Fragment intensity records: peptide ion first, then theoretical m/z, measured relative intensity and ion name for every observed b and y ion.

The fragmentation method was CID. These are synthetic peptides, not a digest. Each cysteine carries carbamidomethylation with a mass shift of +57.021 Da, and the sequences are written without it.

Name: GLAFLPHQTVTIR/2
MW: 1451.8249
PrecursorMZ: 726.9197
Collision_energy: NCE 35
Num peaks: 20
242.150 30 b3
389.218 110 b4
427.746 40 y7 2+
432.740 20 b8 2+
476.272 150 y8 2+
488.319 20 y4
502.302 80 b5
532.814 50 y9 2+
589.367 50 y5
606.348 80 y10 2+
641.867 90 y11 2+
698.409 10 y12 2+
717.425 100 y6
736.414 10 b7
854.484 50 y7
864.473 20 b8
951.537 999 y8
1064.621 130 y9
1211.690 20 y10
1278.720 20 b12

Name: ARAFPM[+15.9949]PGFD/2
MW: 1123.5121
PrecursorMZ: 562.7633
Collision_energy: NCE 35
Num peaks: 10
281.113 40 y2
422.710 50 b8 2+
435.187 579 y4
446.251 140 b4
496.245 999 b9 2+
543.304 10 b5
679.276 140 y6
690.339 579 b6
844.413 60 b8
897.381 10 y8

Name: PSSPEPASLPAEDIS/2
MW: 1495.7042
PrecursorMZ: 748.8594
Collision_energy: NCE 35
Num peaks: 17
272.124 20 b3
334.161 10 y3
463.203 20 y4
498.219 430 b5
534.241 10 y5
595.272 10 b6
631.293 999 y6
666.309 120 b7
753.341 40 b8
831.409 110 y8
866.425 959 b9
963.478 10 b10
999.499 480 y10
1034.515 20 b11
1163.558 60 b12
1225.595 30 y12
1278.585 130 b13

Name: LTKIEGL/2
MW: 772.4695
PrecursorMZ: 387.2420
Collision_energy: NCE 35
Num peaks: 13
132.102 50 y1
189.123 120 y2
215.139 350 b2
318.166 20 y3
321.695 30 b6 2+
330.700 10 y6 2+
343.234 30 b3
431.250 30 y4
456.318 40 b4
559.345 999 y5
585.361 180 b5
642.382 140 b6
660.393 470 y6

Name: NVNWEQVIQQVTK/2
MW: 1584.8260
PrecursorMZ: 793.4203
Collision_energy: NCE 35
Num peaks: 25
248.160 140 y2
328.162 110 b3
347.229 180 y3
358.719 10 y6 2+
475.287 509 y4
514.241 310 b4
536.803 10 y9 2+
603.346 999 y5
629.843 30 y10 2+
643.283 330 b5
686.865 759 y11 2+
716.430 929 y6
736.399 180 y12 2+
771.342 549 b6
815.499 430 y7
870.410 569 b7
943.557 779 y8
983.495 739 b8
1072.600 899 y9
1111.553 410 b9
1239.612 280 b10
1258.679 490 y10
1338.680 529 b11
1372.722 559 y11
1439.728 340 b12

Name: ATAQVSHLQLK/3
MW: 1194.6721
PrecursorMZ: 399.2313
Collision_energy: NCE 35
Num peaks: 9
173.092 70 b2
363.219 20 y6 2+
388.255 60 y3
412.753 30 y7 2+
468.749 40 b9 2+
476.782 50 y8 2+
512.301 999 y9 2+
525.291 10 b10 2+
562.825 140 y10 2+

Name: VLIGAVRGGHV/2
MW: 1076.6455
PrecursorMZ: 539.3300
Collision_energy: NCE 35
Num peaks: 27
213.160 190 b2
255.145 60 y2
263.148 20 y5 2+
312.167 30 y3
326.244 70 b3
348.201 80 y7 2+
355.240 50 b7 2+
369.188 110 y4
376.712 90 y8 2+
383.265 120 b4
383.750 200 b8 2+
412.261 50 b9 2+
433.254 799 y9 2+
454.302 210 b5
480.791 629 b10 2+
489.796 999 y10 2+
525.289 210 y5
553.371 20 b6
624.358 210 y6
695.395 240 y7
709.472 100 b7
752.416 619 y8
766.493 70 b8
823.515 80 b9
865.500 390 y9
960.574 20 b10
978.584 30 y10

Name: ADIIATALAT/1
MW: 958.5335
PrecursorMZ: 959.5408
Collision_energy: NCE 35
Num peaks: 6
484.277 20 b5
585.324 30 b6
656.361 180 b7
769.445 490 b8
840.483 999 b9
888.504 10 y9